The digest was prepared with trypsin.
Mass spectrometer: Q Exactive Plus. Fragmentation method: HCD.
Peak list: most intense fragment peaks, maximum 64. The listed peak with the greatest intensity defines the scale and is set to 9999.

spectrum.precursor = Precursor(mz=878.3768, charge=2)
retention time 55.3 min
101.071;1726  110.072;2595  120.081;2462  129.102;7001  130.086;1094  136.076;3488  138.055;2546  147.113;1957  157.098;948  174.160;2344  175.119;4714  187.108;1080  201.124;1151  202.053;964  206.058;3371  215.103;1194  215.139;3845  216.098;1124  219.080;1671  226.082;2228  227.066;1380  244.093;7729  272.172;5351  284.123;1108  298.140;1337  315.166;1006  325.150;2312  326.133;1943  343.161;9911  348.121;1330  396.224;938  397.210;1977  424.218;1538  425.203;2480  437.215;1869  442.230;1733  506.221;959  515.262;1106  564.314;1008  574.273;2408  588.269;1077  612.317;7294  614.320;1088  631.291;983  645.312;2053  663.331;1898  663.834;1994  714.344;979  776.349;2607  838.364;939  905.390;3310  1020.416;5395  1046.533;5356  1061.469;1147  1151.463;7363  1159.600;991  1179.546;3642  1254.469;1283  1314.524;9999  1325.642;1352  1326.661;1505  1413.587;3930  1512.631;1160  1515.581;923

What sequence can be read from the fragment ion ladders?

The neutral mass is 1754.739 Da for the 2+ precursor at m/z 878.3768.

Stepping through the y ions from the C-terminus, beginning from water plus a proton (19.018):
y1 175.119: +156.101 = R
y3 437.215: +262.096 = a gap that could be D + F, or M + M
y4 574.273: +137.058 = H
y5 645.312: +71.039 = A
y6 776.349: +131.037 = M
y7 905.390: +129.041 = E
y8 1020.416: +115.026 = D
y9 1151.463: +131.047 = M
y10 1314.524: +163.061 = Y
y11 1413.587: +99.063 = V
Spacing between the final y ion and MH+: 342.16 = a gap (residues unknown)

b ladder as read from the N-terminus, with a proton (1.007) as the base:
b2 244.093: +243.086 = a gap that could be D + Q, or E + N, or G + W
b3 343.161: +99.068 = V
b4 442.230: +99.069 = V

These steps get as far as [243.086]VVYMDEMAH[262.096]R, leaving the gaps open.

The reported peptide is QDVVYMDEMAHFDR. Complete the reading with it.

Gap 243.086 -> QD (243.086)
Gap 262.096 -> FD (262.095)
Total: 1754.739 Da calculated, 1754.739 Da from the precursor.

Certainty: 0.99
Peak labels: 175.119: y1+ | 437.215: y3+ | 574.273: y4+ | 645.312: y5+ | 776.349: y6+ | 905.390: y7+ | 1020.416: y8+ | 1151.463: y9+ | 1314.524: y10+ | 1413.587: y11+ | 244.093: b2+ | 343.161: b3+ | 442.230: b4+ | 226.082: b2-H2O+ | 227.066: b2-NH3+ | 325.150: b3-H2O+ | 326.133: b3-NH3+ | 424.218: b4-H2O+ | 425.203: b4-NH3+ | 588.269: b5-NH3+ | 101.071: a1+ | 216.098: a2+ | 315.166: a3+ | 187.108: internal DV-CO | 215.103: internal DV | 110.072: immonium H | 120.081: immonium F | 136.076: immonium Y